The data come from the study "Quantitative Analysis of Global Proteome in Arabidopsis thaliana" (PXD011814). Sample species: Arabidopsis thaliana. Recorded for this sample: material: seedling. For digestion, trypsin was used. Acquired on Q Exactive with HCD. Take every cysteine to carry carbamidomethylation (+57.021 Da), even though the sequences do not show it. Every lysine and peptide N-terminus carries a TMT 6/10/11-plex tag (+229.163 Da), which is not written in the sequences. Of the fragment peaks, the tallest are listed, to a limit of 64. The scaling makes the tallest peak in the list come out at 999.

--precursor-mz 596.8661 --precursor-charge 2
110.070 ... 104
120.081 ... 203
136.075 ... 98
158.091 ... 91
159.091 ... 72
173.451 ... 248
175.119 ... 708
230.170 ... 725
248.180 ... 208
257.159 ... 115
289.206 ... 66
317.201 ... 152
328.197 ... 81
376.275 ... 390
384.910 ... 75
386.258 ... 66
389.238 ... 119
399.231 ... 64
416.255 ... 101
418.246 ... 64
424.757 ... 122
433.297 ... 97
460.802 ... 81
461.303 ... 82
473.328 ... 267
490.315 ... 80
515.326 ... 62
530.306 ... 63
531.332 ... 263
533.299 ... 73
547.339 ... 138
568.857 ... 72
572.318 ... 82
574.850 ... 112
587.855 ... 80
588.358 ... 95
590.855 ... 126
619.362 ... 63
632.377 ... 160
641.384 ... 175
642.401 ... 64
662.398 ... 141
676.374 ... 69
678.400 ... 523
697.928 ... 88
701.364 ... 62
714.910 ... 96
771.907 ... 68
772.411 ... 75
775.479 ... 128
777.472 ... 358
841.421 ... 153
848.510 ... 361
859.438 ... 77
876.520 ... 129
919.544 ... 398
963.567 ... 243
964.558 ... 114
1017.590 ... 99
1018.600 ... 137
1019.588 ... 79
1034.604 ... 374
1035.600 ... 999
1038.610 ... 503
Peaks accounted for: 175.119 y1+ | 416.255 y4+ | 515.326 y5+ | 662.398 y6+ | 775.479 y7+ | 876.520 y8+ | 317.201 b1+ | 418.246 b2+ | 531.332 b3+ | 678.400 b4+ | 777.472 b5+ | 848.510 b6+ | 919.544 b7+ | 1018.600 b8+ | 158.091 y1-NH3+ | 257.159 y2-NH3+ | 328.197 y3-NH3+ | 399.231 y4-NH3+ | 289.206 a1+ | 587.855 precursor-H2O++ | 588.358 precursor-NH3++ | 120.081 imm(F) | 230.170 tag ion
Plausible peptides:
* STLFVAAVR: 0.99
Precursor error: -0.2 ppm; Matched intensity: 44%; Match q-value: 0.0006; Order not fixed by the main ion series: none